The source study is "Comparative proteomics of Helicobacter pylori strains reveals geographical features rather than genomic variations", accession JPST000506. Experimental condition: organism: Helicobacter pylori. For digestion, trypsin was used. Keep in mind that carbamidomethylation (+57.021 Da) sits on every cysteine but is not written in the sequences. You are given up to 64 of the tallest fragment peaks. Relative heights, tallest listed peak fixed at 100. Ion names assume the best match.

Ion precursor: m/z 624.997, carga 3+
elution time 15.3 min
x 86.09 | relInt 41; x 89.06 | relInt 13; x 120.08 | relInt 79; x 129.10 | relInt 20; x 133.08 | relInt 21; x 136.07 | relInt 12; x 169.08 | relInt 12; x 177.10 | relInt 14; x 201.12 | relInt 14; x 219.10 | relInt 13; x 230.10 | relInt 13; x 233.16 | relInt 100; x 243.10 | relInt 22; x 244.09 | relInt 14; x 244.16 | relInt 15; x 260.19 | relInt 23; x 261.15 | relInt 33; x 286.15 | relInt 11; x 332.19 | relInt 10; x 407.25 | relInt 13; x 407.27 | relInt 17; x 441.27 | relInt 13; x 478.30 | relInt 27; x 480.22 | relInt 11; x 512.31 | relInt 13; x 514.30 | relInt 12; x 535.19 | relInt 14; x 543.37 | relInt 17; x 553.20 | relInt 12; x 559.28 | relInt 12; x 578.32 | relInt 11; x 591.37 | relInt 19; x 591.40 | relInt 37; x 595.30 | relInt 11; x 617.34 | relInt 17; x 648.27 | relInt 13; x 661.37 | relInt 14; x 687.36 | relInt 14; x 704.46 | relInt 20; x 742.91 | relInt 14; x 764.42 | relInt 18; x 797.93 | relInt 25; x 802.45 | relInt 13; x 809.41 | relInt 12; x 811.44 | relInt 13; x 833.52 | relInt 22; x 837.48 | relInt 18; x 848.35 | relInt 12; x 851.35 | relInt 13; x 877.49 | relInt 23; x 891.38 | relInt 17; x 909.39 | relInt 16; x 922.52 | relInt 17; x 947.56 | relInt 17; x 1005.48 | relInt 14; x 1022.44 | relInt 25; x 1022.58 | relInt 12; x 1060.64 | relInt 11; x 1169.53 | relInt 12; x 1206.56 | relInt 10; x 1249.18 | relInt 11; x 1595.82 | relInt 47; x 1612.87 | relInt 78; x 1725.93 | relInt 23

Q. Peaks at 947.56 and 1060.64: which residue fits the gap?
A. Gap of 113.08 observed, consistent with residue mass 113.08 for leucine or isoleucine (L/I).

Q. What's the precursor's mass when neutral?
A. M = (m/z − 1.00728) × 3 = 1871.969 Da.

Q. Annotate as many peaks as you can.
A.
y3: 407.27
y4: 478.30
y5: 591.40
y6: 704.46
y7: 833.52
y8: 947.56
y9: 1060.64
y15: 1725.93
b10: 1169.53
y14-17: 1595.82
y14-18^2: 797.93
internal HDLN: 480.22

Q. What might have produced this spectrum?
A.
#1 FLENGHDLNELLAFIK, probability 0.99

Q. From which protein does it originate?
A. 3-deoxy-D-manno-octulosonic acid transferase (EGM89_06595, A0AB74KLV6, Helicobacter pylori), residues 377 to 392 (shared; other genes: 30).